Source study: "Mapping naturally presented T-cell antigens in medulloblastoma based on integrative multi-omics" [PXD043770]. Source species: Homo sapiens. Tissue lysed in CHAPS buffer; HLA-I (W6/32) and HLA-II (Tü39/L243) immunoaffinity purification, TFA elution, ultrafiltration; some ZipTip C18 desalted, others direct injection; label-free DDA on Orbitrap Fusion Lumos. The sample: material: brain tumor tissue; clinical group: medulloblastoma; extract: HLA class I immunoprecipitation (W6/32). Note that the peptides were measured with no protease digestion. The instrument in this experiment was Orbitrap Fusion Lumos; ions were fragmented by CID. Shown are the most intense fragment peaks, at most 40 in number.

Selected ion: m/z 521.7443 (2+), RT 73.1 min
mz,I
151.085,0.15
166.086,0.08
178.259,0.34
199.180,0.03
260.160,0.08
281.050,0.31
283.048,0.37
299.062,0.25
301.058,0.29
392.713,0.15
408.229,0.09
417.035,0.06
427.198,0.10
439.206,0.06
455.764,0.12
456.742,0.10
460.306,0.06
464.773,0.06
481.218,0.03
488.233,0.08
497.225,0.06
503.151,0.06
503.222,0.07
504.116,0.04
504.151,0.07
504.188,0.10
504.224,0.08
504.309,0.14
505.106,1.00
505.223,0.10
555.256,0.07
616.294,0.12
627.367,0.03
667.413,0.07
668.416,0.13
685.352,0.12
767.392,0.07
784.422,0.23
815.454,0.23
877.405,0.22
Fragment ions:
  166.09 y1
  427.20 y3
  488.23 b5
  555.26 y4
  616.29 b6
  877.41 b8
Top hit: TEGSIQNFF
Probability correct: 90%
Theoretical neutral mass: 1041.4767 Da
Error: -2.6 ppm
Bond coverage: 3 of 8
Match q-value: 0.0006
Source protein: Phosphatidylinositol 3-kinase catalytic subunit type 3 (PIK3C3, Q8NEB9)
Location: 696-704
Species: Homo sapiens
Neutral mass: 1041.474 Da